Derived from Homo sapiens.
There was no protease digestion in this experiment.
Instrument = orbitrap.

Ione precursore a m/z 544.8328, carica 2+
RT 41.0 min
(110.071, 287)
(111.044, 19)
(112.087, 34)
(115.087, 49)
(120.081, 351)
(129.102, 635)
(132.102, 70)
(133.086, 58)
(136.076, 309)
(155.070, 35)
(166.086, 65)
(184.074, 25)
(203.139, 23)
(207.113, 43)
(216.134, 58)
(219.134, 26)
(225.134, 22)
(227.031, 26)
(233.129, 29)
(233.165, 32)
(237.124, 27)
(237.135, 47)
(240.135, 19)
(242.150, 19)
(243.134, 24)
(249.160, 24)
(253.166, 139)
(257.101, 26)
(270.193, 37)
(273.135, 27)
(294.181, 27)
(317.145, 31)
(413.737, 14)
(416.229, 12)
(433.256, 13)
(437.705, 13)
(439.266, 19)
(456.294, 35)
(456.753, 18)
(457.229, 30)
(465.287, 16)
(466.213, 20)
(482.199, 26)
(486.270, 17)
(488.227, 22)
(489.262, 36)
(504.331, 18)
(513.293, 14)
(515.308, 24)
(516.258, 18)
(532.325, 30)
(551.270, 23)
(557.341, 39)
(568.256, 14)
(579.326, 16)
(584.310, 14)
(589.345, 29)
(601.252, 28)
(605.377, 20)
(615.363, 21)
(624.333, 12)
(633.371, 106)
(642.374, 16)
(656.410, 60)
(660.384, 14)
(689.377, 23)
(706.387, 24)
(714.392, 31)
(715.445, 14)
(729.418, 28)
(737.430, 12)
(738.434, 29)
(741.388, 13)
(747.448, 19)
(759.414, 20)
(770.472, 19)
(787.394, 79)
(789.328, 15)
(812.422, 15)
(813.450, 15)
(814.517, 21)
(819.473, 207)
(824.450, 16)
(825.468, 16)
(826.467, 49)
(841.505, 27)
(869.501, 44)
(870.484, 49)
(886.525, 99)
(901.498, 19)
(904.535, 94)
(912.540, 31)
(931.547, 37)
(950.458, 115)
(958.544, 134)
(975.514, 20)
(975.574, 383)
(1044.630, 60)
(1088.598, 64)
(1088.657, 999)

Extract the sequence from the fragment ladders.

The precursor, m/z 544.8328 with charge state 2+, has neutral mass 1087.651 Da.

The y series goes from the C-terminus, and its starting value is water plus a proton (19.018):
y1 132.102: +113.084 = L/I
y2 203.139: +71.037 = A
y4 456.294: +253.155 = a gap that may be P + R (this step gives no order)
y5 557.341: +101.047 = T
y6 656.410: +99.069 = V
y7 819.473: +163.063 = Y
y8 975.574: +156.101 = R
The whole peptide (MH+) lies 113.08 above the last y ion, matching L/I

b series, read from the N-terminus, beginning at a proton (1.007):
b2 270.193: +269.186 = a gap that may be L/I + R (this step gives no order)
b3 433.256: +163.063 = Y
b4 532.325: +99.069 = V
b5 633.371: +101.046 = T
b7 886.525: +253.154 = a gap that may be P + R (this step gives no order)
Going from the last b ion to the whole peptide (MH+ minus water): 184.12 = a gap that may be A + L/I (this step gives no order)

Result: LRYVT[253.154 Da]AL, incomplete where a mass is shown. L = Leu or Ile.

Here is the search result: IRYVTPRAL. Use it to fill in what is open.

PR accounts for the 253.154 gap (calc. 253.154).
Calculated mass 1087.650 Da; observed 1087.651 Da.

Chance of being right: 99%
Fragment annotation: 1088.657 prec+, 975.574 y8+, 136.076 immonium Y, 819.473 y7+, 253.166 b2-NH3+, 958.544 y8-NH3+, 633.371 b5+, 886.525 b7+, 132.102 y1+, 656.410 y6+, 869.501 b7-NH3+, 557.341 y5+, 270.193 b2+, 456.294 y4+, 112.087 immonium R-NH3, 532.325 b4+, 203.139 y2+, 615.363 b5-H2O+, 605.377 a5+, 439.266 y4-NH3+, 504.331 a4+, 433.256 b3+, 416.229 b3-NH3+